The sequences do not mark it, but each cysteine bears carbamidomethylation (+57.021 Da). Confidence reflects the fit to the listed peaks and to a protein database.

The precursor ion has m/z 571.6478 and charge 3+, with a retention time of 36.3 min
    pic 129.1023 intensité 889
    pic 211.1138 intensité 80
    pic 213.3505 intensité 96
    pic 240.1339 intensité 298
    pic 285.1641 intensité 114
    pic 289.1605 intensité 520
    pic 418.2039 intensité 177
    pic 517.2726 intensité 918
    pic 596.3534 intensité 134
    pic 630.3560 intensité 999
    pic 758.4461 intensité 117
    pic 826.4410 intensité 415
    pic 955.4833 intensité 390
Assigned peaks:
289.16: y2 +NR
418.20: y3 +E
517.27: y4 +V
630.36: y5 +I
758.45: y6 +K
285.16: b2 +QR
596.35: b5 +PTL
826.44: b7 +TE
955.48: b8 +E
Peptide call: QRPTLTEEKIVENR, 99%
Theoretical neutral mass: 1711.9217 Da | Error: -0.1 ppm | Explained intensity: 74% | Protein: DNA-directed RNA polymerase subunit alpha (NMQ05_14460, A0ACD4B485) | Order taken from the database: Q1-R2, P3-L5, T6-E7, N13-R14

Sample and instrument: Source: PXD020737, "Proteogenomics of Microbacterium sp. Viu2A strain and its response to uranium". Derived from Microbacterium sp. Recorded for this sample: strain: Viu2A. Protease used: trypsin. Instrument = Q Exactive HF.